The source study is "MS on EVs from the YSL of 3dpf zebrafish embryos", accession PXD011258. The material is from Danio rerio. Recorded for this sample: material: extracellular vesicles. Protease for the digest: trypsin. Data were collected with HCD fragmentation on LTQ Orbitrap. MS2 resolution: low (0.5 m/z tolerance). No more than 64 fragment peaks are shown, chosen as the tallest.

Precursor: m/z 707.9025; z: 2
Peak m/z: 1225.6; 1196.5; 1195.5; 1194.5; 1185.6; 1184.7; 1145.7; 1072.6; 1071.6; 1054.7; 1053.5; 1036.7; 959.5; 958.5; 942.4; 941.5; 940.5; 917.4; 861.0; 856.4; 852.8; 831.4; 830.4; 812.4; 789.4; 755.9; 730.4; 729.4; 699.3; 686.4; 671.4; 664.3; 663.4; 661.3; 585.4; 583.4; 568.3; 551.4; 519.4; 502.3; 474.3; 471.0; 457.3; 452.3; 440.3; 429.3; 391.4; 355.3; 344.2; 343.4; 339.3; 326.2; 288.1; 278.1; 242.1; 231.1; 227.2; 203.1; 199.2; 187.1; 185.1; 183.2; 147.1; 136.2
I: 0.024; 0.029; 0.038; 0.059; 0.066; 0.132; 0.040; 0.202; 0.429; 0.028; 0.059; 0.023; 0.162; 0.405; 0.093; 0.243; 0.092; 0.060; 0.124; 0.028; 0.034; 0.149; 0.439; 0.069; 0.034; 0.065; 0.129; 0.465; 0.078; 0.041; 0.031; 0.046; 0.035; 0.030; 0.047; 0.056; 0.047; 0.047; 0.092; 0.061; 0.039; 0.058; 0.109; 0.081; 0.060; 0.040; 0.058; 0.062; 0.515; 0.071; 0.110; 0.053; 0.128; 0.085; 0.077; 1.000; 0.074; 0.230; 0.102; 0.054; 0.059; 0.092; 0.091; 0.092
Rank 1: TEILQTPIQLMK - uncertain; TEILQTPLQLMK - uncertain
Measured neutral mass: 1413.790 Da
Ions assigned under the best match: {"b2": 231.1, "b3": 344.2, "y6": 729.4, "y7": 830.4, "y9": 1071.6, "y8": 958.5, "y8-NH3": 941.5, "a2": 203.1, "y9 iso1": 1072.6, "y8 iso1": 959.5, "y7 iso1": 831.4, "y10": 1184.7, "y6 iso1": 730.4, "b4": 457.3, "y8-NH3 iso1": 942.4, "y8-H2O": 940.5, "y4": 519.4, "y1": 147.1, "y2": 278.1, "y7-H2O": 812.4, "y10 iso1": 1185.6, "y4-NH3": 502.3, "y9-H2O": 1053.5, "y3": 391.4, "b3-H2O": 326.2, "b5-NH3": 568.3, "b5": 585.4, "b6": 686.4, "a4": 429.3, "y9-H2O iso1": 1054.7}